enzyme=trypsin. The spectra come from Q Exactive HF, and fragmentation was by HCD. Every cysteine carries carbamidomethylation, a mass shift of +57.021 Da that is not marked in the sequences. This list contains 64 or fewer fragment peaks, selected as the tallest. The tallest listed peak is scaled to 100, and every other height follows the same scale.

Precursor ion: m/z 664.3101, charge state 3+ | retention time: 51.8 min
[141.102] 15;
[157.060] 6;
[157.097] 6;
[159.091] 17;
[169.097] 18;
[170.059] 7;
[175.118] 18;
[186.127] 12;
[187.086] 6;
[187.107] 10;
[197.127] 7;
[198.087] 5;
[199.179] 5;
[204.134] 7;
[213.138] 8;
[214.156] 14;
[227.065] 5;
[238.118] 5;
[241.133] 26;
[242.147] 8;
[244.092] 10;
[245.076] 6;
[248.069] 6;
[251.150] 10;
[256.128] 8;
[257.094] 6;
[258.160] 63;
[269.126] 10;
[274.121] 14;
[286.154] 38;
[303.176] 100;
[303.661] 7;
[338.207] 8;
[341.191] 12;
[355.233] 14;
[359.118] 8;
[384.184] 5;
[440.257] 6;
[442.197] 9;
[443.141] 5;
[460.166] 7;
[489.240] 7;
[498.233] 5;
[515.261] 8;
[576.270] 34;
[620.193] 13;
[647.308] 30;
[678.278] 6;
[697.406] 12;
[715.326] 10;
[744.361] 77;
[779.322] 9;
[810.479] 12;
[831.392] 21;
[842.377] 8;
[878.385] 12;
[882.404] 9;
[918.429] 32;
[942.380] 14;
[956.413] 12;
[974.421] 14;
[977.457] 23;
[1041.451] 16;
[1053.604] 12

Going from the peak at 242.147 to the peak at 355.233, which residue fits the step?
The residue mass of leucine or isoleucine (L/I) is 113.084, which matches the gap of 113.086.

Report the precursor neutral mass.
Using (m/z − 1.00728) × 3, the mass is 1989.908 Da.

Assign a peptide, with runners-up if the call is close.
QLLCTNEDVSSPASADQR (prob. 0.99)

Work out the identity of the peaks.
ion	m/z
int. PA-CO	141.102
int. PA	169.097
y1	175.118
int. VS	187.107
a2	214.156
int. ED-H2O	227.065
int. SPA-H2O	238.118
b2	242.147
int. NE	244.092
int. ED	245.076
int. SPA	256.128
y2-NH3	286.154
y2	303.176
b3-NH3	338.207
b3	355.233
int. NED	359.118
int. TNED	460.166
y4	489.240
b4-NH3	498.233
b4	515.261
y5	576.270
y6	647.308
y7	744.361
y8	831.392
y9	918.429
b8-H2O	956.413
b8	974.421
Likely also present: LCSGVLGTVVHGK [z=2] - y2 204.134, b2 274.121, y3 341.191, y4 440.257, y8 810.479, y11 1053.604